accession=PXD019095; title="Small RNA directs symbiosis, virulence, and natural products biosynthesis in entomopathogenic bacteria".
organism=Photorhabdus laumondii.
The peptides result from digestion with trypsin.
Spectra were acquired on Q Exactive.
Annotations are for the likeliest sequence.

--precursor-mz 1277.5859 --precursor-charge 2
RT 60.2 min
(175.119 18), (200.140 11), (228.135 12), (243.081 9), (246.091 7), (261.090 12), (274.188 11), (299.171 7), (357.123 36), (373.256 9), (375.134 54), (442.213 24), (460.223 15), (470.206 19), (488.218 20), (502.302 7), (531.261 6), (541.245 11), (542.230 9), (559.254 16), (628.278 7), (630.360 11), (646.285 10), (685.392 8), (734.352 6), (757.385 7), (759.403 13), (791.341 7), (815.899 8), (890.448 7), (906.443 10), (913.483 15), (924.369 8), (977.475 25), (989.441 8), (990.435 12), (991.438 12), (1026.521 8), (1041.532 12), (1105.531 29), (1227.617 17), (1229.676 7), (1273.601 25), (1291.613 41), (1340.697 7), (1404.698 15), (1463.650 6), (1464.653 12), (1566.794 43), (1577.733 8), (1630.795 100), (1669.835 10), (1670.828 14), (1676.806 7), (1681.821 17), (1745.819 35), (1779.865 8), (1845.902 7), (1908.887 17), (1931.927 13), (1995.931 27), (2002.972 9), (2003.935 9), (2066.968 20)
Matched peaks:
175.119,y1 +R
274.188,y2 +V
373.256,y3 +V
502.302,y4 +E
630.360,y5 +Q
759.403,y6 +E
906.443,y7 +M[Oxidation]
977.475,y8 +A
1105.531,y9 +Q
1291.613,y10 +W
1404.698,y11 +L
1630.795,y13 +PE
815.899,y13++
1745.819,y14 +D
1908.887,y15 +Y
1995.931,y16 +S
2066.968,y17 +A
261.090,b2 +EM
375.134,b3 +N
488.218,b4 +I
559.254,b5 +A
646.285,b6 +S
924.369,b8 +YD
913.483,y8-CH4SO
1041.532,y9-CH4SO
1227.617,y10-CH4SO
1273.601,y10-H2O
1340.697,y11-CH4SO
1566.794,y13-CH4SO
1681.821,y14-CH4SO
1931.927,y16-CH4SO
2002.972,y17-CH4SO
243.081,b2-H2O
357.123,b3-H2O
470.206,b4-H2O
541.245,b5-H2O
542.230,b5-NH3
628.278,b6-H2O
791.341,b7-H2O
460.223,a4
531.261,a5
200.140,int. NI-CO
228.135,int. NI
246.091,int. MN
299.171,int. NIA
Proposed peptide: EMNIASYDPELWQAM[Oxidation]EQEVVR, 0.99
Calculated monoisotopic mass: 2553.1516 Da; Error: +2.2 ppm; Intensity explained: 82%; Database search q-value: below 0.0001; Protein match: Serine hydroxymethyltransferase (glyA, Q7N216); Organism: Photorhabdus laumondii; Neutral mass: 2553.157 Da